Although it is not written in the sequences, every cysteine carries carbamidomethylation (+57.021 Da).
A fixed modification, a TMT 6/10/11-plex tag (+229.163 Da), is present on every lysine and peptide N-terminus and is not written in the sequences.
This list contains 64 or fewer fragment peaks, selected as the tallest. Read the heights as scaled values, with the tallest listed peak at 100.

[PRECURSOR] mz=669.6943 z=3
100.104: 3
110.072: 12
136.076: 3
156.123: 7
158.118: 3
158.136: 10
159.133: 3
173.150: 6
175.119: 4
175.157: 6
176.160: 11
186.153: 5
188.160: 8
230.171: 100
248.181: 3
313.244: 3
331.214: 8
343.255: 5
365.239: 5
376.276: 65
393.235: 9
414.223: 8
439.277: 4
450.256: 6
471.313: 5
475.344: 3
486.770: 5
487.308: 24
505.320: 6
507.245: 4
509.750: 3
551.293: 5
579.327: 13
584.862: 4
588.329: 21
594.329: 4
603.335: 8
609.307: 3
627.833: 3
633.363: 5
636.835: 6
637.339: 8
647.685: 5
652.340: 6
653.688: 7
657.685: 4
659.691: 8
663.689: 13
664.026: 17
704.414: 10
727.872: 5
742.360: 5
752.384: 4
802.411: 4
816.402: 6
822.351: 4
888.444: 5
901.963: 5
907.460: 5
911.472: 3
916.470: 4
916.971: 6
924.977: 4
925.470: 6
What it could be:
1. YSEALKDAQEK and a calcium ion in place of two protons (+37.947 Da), position not fixed by the fragments - strong
Precursor neutral mass: 2006.061 Da
Interpreted peaks: 376.276 -> y1; 505.320 -> y2; 704.414 -> y4; 393.235 -> b1; 609.307 -> b3; 652.340 -> b7^2+; 816.402 -> b10^2+; 487.308 -> y2-18; 365.239 -> a1; 663.689 -> precursor-18^3+; 664.026 -> precursor-17^3+; 136.076 -> imm. Y; 230.171 -> intact tag

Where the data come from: Sample: Mus musculus. Sample details: strain: C57BL/6 background; material: tibialis anterior muscle; health: mixed: healthy and Duchenne muscular dystrophy models; time: 16 weeks of age; multiplexed genotypes: wild type, mdx, mdx52 (3 mice each); fraction: IEF fraction 65. Enzyme: trypsin. Instrument: Q Exactive (fragmentation by HCD).